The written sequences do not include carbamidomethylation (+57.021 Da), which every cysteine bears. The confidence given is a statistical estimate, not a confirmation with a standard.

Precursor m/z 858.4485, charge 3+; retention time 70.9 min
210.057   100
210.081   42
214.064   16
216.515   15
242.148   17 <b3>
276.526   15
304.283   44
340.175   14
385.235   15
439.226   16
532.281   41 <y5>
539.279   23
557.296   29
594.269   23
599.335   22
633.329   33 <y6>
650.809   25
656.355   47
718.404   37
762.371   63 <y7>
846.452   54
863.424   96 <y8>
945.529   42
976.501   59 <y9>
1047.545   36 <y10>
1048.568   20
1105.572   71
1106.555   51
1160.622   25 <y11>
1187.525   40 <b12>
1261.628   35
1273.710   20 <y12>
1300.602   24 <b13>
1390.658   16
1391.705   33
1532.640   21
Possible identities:
1) AAVETAECVNAAIILALTETGQTAR, probable
Molecular formula: C108H185N31O39S
Monoisotopic mass: 2572.3167 Da
Precursor error: +2.7 ppm
Bond coverage: 10 of 24
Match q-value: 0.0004
Protein: Pyruvate kinase (TGGT1_256760, A0A125YPV3)
Protein positions: 420-444
Species: Toxoplasma gondii
Residues the ladder does not order: A1-V3, E4-A12, G21-R25

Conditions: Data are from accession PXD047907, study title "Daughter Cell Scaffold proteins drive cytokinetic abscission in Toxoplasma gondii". Species of origin: Toxoplasma gondii GT1. Experimental condition: material: tachyzoites. The protein sample was treated with trypsin for digestion. Instrument used: Q Exactive.